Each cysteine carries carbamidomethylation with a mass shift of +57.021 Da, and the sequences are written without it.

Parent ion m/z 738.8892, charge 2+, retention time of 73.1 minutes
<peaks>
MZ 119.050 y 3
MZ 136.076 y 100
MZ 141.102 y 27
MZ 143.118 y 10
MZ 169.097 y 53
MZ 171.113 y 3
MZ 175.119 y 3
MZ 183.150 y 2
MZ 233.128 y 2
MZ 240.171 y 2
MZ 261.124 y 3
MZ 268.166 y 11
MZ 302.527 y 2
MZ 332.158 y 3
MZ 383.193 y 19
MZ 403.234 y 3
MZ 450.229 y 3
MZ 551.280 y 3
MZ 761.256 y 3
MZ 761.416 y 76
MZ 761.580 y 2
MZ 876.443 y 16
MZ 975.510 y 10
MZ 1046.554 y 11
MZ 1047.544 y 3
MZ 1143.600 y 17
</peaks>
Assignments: 136.08 is immonium Y; 141.10 is internal-PA-CO; 143.12 is a2+; 169.10 is internal-PA; 171.11 is b2+; 175.12 is y1+; 233.13 is internal-YP-CO; 261.12 is internal-YP; 268.17 is internal-PAV; 332.16 is internal-YPA; 383.19 is internal-PAVD; 450.23 is y4+; 551.28 is y5+; 761.42 is y7+; 876.44 is y8+; 975.51 is y9+; 1046.55 is y10+; 1143.60 is y11+
Proposed sequence: GLYPAVDPLTSTSR (0.99)
Molecular formula: C65H105N17O22 | Theoretical neutral mass: 1475.7620 Da | Backbone bonds with an ion: 9 of 13 | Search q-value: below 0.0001

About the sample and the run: Proteins were proteolysed with trypsin. For these measurements the instrument was Q Exactive HF.